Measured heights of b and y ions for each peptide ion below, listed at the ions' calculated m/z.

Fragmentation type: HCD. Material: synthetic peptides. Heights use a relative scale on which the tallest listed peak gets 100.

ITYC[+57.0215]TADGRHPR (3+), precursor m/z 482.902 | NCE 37
- 175.119 (29) [y1+]
- 215.139 (15) [b2+]
- 272.172 (32) [y2+]
- 311.680 (100) [y5++]
- 369.194 (5) [y6++]
- 404.712 (6) [y7++]
- 409.231 (17) [y3+]
- 455.236 (31) [y8++]
- 535.251 (58) [y9++]
- 616.783 (94) [y10++]
- 622.353 (11) [y5+]
- 636.793 (2) [b11++]
- 667.307 (76) [y11++]
- 737.380 (2) [y6+]
- 825.345 (2) [b7+]

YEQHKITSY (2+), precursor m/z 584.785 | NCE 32
- 182.081 (77) [y1+]
- 269.113 (100) [y2+]
- 293.113 (54) [b2+]
- 343.666 (2) [b5++]
- 370.161 (17) [y3+]
- 374.703 (9) [y6++]
- 400.208 (4) [b6++]
- 438.732 (12) [y7++]
- 450.732 (23) [b7++]
- 494.248 (62) [b8++]
- 503.254 (41) [y8++]
- 558.231 (25) [b4+]
- 611.340 (48) [y5+]
- 686.326 (51) [b5+]
- 748.399 (63) [y6+]
- 799.410 (48) [b6+]
- 876.457 (23) [y7+]
- 900.457 (29) [b7+]
- 987.489 (9) [b8+]
- 1005.500 (18) [y8+]

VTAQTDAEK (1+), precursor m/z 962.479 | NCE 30
- 147.113 (17) [y1+]
- 201.123 (31) [b2+]
- 276.155 (19) [y2+]
- 347.193 (60) [y3+]
- 462.219 (69) [y4+]
- 563.267 (100) [y5+]
- 616.294 (26) [b6+]
- 687.331 (19) [b7+]
- 691.326 (45) [y6+]
- 762.363 (65) [y7+]
- 816.373 (19) [b8+]
- 863.411 (24) [y8+]

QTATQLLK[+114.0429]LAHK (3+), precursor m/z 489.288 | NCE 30
- 147.113 (35) [y1+]
- 230.114 (34) [b2+]
- 234.650 (1) [y4++]
- 284.172 (42) [y2+]
- 301.151 (10) [b3+]
- 355.209 (41) [y3+]
- 355.719 (34) [y5++]
- 402.198 (7) [b4+]
- 412.261 (42) [y6++]
- 468.293 (69) [y4+]
- 468.803 (50) [y7++]
- 530.257 (9) [b5+]
- 532.832 (35) [y8++]
- 583.356 (90) [y9++]
- 618.875 (63) [y10++]
- 643.341 (7) [b6+]
- 660.375 (14) [b11++]
- 669.399 (18) [y11++]
- 710.431 (100) [y5+]
- 756.425 (5) [b7+]
- 823.515 (58) [y6+]
- 936.599 (31) [y7+]
- 1064.657 (4) [y8+]

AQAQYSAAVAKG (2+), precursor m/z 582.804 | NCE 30
- 136.074 (2) [immonium Y]
- 200.103 (100) [b2+]
- 204.134 (13) [y2+]
- 271.140 (25) [b3+]
- 275.171 (19) [y3+]
- 374.240 (9) [y4+]
- 399.199 (6) [b4+]
- 445.277 (8) [y5+]
- 447.738 (1) [y9++]
- 516.314 (8) [y6+]
- 547.285 (3) [y11++]
- 562.262 (3) [b5+]
- 603.346 (23) [y7+]
- 766.409 (40) [y8+]
- 791.368 (2) [b8+]
- 890.437 (2) [b9+]
- 894.468 (20) [y9+]
- 965.505 (72) [y10+]

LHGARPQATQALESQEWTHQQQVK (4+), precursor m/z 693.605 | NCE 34
- 147.113 (43) [y1+]
- 246.181 (19) [y2+]
- 251.150 (100) [b2+]
- 308.172 (10) [b3+]
- 374.240 (8) [y3+]
- 384.212 (22) [y6++]
- 434.735 (7) [y7++]
- 502.298 (16) [y4+]
- 527.775 (6) [y8++]
- 530.786 (22) [b10++]
- 566.305 (81) [b11++]
- 592.296 (6) [y9++]
- 622.847 (18) [b12++]
- 630.357 (33) [y5+]
- 671.333 (6) [y17+++]
- 687.368 (19) [b13++]
- 699.842 (9) [y11++]
- 730.884 (6) [b14++]
- 764.363 (16) [y12++]
- 767.416 (47) [y6+]
- 794.913 (5) [b15++]
- 800.060 (6) [b21+++]
- 820.905 (8) [y13++]
- 831.458 (8) [b8+]
- 841.090 (26) [y22+++]
- 856.424 (8) [y14++]
- 859.434 (13) [b16++]
- 868.464 (29) [y7+]
- 1054.543 (24) [y8+]
- 1131.602 (11) [b11+]
- 1183.585 (18) [y9+]
- 1244.686 (6) [b12+]
- 1398.676 (7) [y11+]
- 1527.719 (6) [y12+]

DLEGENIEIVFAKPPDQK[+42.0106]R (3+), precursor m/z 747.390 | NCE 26
- 229.118 (35) [b2+]
- 358.161 (9) [b3+]
- 391.711 (8) [y6++]
- 415.182 (3) [b4+]
- 455.759 (3) [y7++]
- 473.283 (5) [y3+]
- 491.277 (2) [y8++]
- 544.225 (2) [b5+]
- 564.812 (13) [y9++]
- 614.346 (14) [y10++]
- 670.888 (11) [y11++]
- 685.363 (3) [y5+]
- 735.409 (34) [y12++]
- 771.352 (2) [b7+]
- 782.416 (47) [y6+]
- 791.951 (17) [y13++]
- 848.973 (30) [y14++]
- 884.444 (1) [b16++]
- 910.510 (8) [y7+]
- 913.494 (14) [y15++]
- 942.005 (100) [y16++]
- 981.548 (6) [y8+]
- 1006.526 (78) [y17++]
- 1128.616 (13) [y9+]
- 1227.684 (5) [y10+]